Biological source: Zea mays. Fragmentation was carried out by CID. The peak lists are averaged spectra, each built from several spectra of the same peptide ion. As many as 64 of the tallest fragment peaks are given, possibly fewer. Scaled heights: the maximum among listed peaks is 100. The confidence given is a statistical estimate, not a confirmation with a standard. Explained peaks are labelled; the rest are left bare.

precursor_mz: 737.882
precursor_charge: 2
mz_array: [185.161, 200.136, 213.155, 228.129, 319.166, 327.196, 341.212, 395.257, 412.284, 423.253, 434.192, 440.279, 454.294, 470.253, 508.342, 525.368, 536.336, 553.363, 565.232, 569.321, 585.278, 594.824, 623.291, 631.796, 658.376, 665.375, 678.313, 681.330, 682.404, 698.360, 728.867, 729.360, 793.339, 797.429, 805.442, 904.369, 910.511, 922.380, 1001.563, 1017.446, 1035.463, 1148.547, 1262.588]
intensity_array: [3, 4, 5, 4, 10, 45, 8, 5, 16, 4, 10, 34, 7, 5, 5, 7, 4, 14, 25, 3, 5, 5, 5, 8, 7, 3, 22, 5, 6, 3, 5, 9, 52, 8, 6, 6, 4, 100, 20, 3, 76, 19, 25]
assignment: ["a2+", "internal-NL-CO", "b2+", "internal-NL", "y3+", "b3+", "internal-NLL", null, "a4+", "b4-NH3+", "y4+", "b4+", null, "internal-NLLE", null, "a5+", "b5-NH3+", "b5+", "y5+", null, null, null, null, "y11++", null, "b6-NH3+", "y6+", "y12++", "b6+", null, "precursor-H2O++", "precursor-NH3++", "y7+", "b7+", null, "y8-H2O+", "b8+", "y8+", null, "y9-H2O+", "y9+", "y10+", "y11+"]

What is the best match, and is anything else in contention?
LVNLLEDIMDGSR
Reliability: very strong
Alternatives: none found

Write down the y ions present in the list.
y3, y4, y5, y6, y7, y8, y9, y10, y11 and y12.